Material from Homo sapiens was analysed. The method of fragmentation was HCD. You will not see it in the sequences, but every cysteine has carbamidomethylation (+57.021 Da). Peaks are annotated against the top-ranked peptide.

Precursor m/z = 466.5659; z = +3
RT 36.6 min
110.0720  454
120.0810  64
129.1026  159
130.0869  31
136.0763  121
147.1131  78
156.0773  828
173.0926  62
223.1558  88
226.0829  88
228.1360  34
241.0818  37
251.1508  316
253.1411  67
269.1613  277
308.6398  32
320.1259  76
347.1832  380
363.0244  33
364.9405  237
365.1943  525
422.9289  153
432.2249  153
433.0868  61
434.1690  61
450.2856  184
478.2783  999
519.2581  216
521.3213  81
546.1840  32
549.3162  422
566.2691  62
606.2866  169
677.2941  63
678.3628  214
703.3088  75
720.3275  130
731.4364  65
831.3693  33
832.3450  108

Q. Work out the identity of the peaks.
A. b(4) = 478.28; y(1) = 156.08; b(3) = 365.19; imm H = 110.07; b(5) = 549.32; b(3)-18 = 347.18; b(2) = 251.15; y(2) = 269.16; y(4) = 519.26; b(6) = 678.36; a(4) = 450.29; y(5) = 606.29; y(3) = 432.22; y(6) = 720.33; imm Y = 136.08; y(7)-17 = 832.35; a(2) = 223.16; a(5) = 521.32; y(6)-17 = 703.31; LN internal = 228.14; y(7)-18 = 831.37

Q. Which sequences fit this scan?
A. HLNLAENSSYIH (very high)

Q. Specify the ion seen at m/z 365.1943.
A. The m/z 365.1943 peak is b(3), meaning the first 3 residues (HLN), charge 1+.

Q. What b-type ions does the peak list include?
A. b2, b3, b4, b5 and b6.

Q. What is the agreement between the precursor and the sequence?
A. The deviation from the calculated m/z of 466.5651 is +1.7 ppm.

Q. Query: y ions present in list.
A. y1, y2, y3, y4, y5 and y6.